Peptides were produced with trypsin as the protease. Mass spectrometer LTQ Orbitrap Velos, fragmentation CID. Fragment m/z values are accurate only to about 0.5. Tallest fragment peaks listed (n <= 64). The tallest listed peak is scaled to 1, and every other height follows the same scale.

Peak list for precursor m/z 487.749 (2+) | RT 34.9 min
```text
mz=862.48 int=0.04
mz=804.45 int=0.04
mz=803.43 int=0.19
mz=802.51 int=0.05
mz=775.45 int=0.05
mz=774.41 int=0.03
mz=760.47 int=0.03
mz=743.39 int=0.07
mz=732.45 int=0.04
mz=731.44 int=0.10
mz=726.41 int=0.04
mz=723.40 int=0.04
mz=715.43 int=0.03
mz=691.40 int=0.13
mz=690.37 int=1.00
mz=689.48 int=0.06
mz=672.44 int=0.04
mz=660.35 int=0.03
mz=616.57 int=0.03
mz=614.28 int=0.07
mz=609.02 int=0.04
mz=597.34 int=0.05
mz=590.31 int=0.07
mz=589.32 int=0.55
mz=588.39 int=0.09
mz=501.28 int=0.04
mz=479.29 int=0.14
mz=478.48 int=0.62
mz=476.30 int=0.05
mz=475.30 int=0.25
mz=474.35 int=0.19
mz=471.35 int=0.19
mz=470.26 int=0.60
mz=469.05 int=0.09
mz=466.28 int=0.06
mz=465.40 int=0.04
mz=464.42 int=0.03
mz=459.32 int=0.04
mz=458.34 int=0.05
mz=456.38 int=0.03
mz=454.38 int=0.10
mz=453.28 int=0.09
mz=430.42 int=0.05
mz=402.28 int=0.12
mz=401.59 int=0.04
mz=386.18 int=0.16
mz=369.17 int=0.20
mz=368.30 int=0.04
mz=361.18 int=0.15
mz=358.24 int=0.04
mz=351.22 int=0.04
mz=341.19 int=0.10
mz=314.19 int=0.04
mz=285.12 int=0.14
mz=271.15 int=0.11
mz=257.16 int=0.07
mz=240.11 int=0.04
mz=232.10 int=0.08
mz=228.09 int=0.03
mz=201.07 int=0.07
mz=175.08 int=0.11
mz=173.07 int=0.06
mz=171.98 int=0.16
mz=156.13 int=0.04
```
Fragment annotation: y1 175.08; y2 232.10; y3 361.18; y4 474.35; y5 589.32; y6 690.37; y7 803.43; y7++ 402.28; b2 171.98; b3 285.12; b4 386.18; b5 501.28; b6 614.28; b7 743.39; b4-NH3 369.17; b6-NH3 597.34; b7-NH3 726.41; a3 257.16; a4 358.24; precursor-H2O++ 478.48; y5 isotope 590.31; y6 isotope 691.40; y7 isotope 804.45
Call: GNITDLEGR (0.99)
Chemical formula: C39H67N13O16
Calculated monoisotopic mass: 973.4829 Da
Share of listed intensity explained: 58%
Bond coverage: 7 of 8
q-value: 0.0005
Neutral mass: 973.483 Da
Order not shown by the fragments: G1-N2